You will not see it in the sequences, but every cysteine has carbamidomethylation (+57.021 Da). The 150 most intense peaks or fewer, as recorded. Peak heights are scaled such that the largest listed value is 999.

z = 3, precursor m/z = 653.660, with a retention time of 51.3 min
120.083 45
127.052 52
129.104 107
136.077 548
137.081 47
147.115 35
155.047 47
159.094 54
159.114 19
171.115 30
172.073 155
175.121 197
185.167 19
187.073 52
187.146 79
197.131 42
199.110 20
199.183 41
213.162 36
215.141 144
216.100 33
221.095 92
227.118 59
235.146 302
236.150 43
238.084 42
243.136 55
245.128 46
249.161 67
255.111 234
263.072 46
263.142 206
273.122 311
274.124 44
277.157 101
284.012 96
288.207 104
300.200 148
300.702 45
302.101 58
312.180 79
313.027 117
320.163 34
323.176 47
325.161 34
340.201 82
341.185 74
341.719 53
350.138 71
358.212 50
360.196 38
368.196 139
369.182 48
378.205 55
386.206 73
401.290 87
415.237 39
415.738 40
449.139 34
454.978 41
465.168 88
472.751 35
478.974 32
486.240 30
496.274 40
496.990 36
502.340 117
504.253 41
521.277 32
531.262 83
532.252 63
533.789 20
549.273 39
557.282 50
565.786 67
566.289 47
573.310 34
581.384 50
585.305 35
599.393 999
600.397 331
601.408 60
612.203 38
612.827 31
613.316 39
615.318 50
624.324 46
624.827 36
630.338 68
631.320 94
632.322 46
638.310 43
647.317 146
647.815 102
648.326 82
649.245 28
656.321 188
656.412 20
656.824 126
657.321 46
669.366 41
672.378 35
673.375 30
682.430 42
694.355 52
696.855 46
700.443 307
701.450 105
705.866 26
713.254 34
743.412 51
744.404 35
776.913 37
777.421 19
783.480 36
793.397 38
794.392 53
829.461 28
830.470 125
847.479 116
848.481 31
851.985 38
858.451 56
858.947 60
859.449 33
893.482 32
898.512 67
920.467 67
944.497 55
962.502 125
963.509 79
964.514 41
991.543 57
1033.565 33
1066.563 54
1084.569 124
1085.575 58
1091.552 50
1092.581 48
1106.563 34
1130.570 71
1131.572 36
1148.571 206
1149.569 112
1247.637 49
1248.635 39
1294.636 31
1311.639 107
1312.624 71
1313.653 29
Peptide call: GNTLYVYGEDM[+15.9949]TPTLLR
Estimated probability: 99%
Not ruled out: nothing close
Mods: oxidation on M11 | Molecular formula: C86H135N21O29S | Theoretical neutral mass: 1957.9455 Da | Matched intensity: 73% | Bonds covered: 15 of 16 | From protein: Negative elongation factor E (NELFE, P18615) | Residues: 261-277 | Neutral mass: 1957.958 Da | Residues the ladder does not order: G1-N2
Fragment ions: [(136.077, "immonium Y"), (137.081, "immonium Y 13C"), (155.047, "b2-17"), (171.115, "internal TP-28"), (172.073, "b2"), (175.121, "y1"), (187.073, "internal GE"), (187.146, "internal TL-28"), (197.131, "internal TL-18"), (199.110, "internal TP"), (215.141, "internal TL"), (216.100, "internal NT"), (221.095, "internal YG"), (235.146, "internal YV-28"), (236.150, "internal YV-28 13C"), (245.128, "a3"), (249.161, "internal LY-28"), (255.111, "b3-18"), (263.072, "internal DM[+15.9949]"), (263.142, "internal YV"), (273.122, "b3"), (274.124, "b3 13C"), (277.157, "internal LY"), (288.207, "y2"), (300.200, "y5^2+"), (300.702, "y5^2+ 13C"), (302.101, "internal GED"), (320.163, "internal VYG"), (341.719, "y6-18^2+"), (350.138, "internal YGE"), (358.212, "a4"), (360.196, "internal TLY-18"), (368.196, "b4-18"), (369.182, "b4-17"), (378.205, "internal TLY"), (386.206, "b4"), (401.290, "y3"), (415.237, "y7-18^2+"), (415.738, "y7-18^2+ 13C"), (449.139, "internal GEDM[+15.9949]"), (465.168, "internal YGED"), (472.751, "y8-18^2+"), (502.340, "y4"), (521.277, "a5"), (531.262, "b5-18"), (549.273, "b5"), (565.786, "y10-18^2+"), (566.289, "y10-18^2+ 13C"), (581.384, "y5-18"), (599.393, "y5"), (600.397, "y5 13C"), (624.324, "y11-64^2+"), (624.827, "y11-64^2+ 13C"), (631.320, "b6-17"), (632.322, "b6-17 13C"), (647.317, "y11-18^2+"), (647.815, "y11-18^2+ 13C"), (656.321, "y11^2+"), (656.824, "y11^2+ 13C"), (657.321, "y11^2+ 13C2"), (682.430, "y6-18"), (696.855, "y12-18^2+"), (700.443, "y6"), (701.450, "y6 13C"), (783.480, "y7-64"), (793.397, "b7-18"), (829.461, "y7-18"), (847.479, "y7"), (848.481, "y7 13C"), (898.512, "y8-64"), (944.497, "y8-18"), (962.502, "y8"), (963.509, "y8 13C"), (964.514, "y8 13C2"), (1084.569, "y10-64"), (1085.575, "y10-64 13C"), (1091.552, "y9"), (1130.570, "y10-18"), (1131.572, "y10-18 13C"), (1148.571, "y10"), (1149.569, "y10 13C"), (1247.637, "y11-64"), (1248.635, "y11-64 13C"), (1311.639, "y11")]

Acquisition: The sample comes from Homo sapiens. Peptides were generated by digestion with trypsin. Ions fragmented via HCD.